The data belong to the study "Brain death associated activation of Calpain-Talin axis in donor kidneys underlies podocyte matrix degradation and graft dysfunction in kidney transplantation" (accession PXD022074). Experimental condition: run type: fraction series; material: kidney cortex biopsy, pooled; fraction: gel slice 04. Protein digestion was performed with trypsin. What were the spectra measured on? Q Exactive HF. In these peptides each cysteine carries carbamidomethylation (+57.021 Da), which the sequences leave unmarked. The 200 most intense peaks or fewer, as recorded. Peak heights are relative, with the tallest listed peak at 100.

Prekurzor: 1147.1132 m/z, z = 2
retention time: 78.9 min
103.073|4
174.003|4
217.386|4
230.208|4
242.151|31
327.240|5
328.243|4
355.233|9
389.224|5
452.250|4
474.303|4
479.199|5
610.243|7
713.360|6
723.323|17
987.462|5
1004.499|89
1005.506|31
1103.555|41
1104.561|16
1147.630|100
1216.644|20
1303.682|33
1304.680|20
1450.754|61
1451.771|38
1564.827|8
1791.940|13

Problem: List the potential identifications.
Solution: GALLFNNIFSIVPAILMGCSR 99%

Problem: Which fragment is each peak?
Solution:
b3+	242.151
a4+	327.240
b4+	355.233
y4+	479.199
y5+	610.243
b7-NH3+	713.360
y6+	723.323
y9-NH3+	987.462
y9+	1004.499
y9+ M+1	1005.506
y10+	1103.555
y10+ M+1	1104.561
y11+	1216.644
y12+	1303.682
y12+ M+1	1304.680
y13+	1450.754
y16+	1791.940

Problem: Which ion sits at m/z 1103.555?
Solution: The annotation at m/z 1103.555 is y10+, which stands for the last 10 residues (VPAILMGCSR), charge 1+.

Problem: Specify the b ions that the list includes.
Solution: b3 and b4.

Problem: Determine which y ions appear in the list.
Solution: y4, y5, y6, y9, y10, y11, y12, y13 and y16.